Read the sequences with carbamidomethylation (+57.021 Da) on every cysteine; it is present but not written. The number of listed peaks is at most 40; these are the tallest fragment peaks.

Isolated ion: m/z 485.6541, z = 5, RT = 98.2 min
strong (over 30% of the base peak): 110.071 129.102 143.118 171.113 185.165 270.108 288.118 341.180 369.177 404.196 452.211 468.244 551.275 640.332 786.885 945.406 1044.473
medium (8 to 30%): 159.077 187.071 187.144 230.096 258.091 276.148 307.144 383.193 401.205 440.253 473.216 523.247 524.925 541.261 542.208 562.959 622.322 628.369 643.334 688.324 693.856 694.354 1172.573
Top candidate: VPGN(deam)VTAVLGETLKVPCHFPCK, good
Calculated monoisotopic mass: 2423.2341 Da | Mass error: -0.0 ppm | Cleavages seen: 12 of 21 | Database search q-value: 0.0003 | Organism: Homo sapiens | Precursor neutral mass: 2423.234 Da
Fragment ions:
110.071 H immonium
129.102 y1-H2O
143.118 int AV-CO
159.077 int GE-CO
171.113 int AV
187.071 int GE
230.096 int PC-CO
258.091 int PC
270.108 int PGN(deam)
288.118 int GET
307.144 y2
341.180 a4
369.177 b4
401.205 int LGET
404.196 y3
440.253 a5
468.244 b5
524.925 y13^3
541.261 int PGN(deam)VTA
622.322 b7-H2O
640.332 b7
643.334 y10^2
688.324 y5
693.856 y11^2
694.354 y11^2 iso1
786.885 y13^2
945.406 y7
1044.473 y8
1172.573 y9

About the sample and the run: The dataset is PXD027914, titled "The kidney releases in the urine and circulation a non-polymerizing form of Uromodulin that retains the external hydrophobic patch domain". The sample comes from Homo sapiens. The sample: material: urine; method: Orbitrap Exploris 480, FAIMS 3 compensation voltages, 180 min gradient. Digestion enzyme: trypsin. How were the ions fragmented? By HCD.